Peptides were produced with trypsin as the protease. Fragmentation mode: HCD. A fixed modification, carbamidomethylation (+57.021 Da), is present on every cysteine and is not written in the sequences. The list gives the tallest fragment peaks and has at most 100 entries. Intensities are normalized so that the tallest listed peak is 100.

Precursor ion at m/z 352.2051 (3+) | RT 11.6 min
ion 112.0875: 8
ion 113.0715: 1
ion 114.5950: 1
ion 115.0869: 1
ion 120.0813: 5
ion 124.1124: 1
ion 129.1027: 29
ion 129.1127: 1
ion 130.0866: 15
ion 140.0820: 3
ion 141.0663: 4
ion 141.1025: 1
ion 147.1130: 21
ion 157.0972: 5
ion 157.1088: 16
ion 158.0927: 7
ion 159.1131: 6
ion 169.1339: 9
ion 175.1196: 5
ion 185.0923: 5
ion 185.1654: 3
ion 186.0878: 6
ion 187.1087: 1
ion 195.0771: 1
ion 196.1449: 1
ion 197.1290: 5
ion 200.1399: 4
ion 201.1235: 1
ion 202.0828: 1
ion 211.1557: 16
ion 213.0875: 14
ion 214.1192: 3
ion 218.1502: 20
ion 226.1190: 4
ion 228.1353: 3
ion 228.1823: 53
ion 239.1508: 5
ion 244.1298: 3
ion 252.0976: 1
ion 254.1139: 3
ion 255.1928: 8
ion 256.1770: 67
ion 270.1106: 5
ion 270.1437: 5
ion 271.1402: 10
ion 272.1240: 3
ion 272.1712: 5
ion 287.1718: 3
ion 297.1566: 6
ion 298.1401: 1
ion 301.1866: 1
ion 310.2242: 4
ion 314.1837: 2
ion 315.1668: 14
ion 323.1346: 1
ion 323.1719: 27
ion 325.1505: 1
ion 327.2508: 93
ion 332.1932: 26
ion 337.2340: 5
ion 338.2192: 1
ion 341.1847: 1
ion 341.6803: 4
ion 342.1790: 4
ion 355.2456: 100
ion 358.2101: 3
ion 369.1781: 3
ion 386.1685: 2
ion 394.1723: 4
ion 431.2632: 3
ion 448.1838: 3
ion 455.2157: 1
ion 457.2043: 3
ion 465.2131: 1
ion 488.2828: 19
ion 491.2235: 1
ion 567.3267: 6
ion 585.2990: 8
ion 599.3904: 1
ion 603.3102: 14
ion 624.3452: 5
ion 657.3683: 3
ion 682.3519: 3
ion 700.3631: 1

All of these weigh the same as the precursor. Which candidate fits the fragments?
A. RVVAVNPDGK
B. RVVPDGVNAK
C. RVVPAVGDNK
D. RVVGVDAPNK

Candidate B: RVVPDGVNAK. A count of matched b and y ions gives 5 for A, 11 for B, 5 for C and 5 for D.

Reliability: 99%
Assignments:
- 147.1130: y1
- 218.1502: y2
- 332.1932: y3
- 431.2632: y4
- 488.2828: y5
- 603.3102: y6
- 700.3631: y7
- 256.1770: b2
- 355.2456: b3
- 567.3267: b5
- 624.3452: b6
- 129.1027: y1-H2O
- 130.0866: y1-NH3
- 200.1399: y2-H2O
- 201.1235: y2-NH3
- 314.1837: y3-H2O
- 315.1668: y3-NH3
- 585.2990: y6-H2O
- 682.3519: y7-H2O
- 341.6803: y7-H2O^2
- 239.1508: b2-NH3
- 337.2340: b3-H2O
- 338.2192: b3-NH3
- 129.1127: a1
- 228.1823: a2
- 327.2508: a3
- 157.0972: int GV
- 158.0927: int NA-CO
- 169.1339: int VP-CO
- 185.0923: int PD-CO
- 186.0878: int NA
- 197.1290: int VP
- 213.0875: int PD
- 214.1192: int VN
- 270.1106: int PDG
- 271.1402: int GVN
- 272.1240: int DGV
- 342.1790: int GVNA
- 369.1781: int VPDG
- 386.1685: int DGVN
- 112.0875: Imm-R-NH3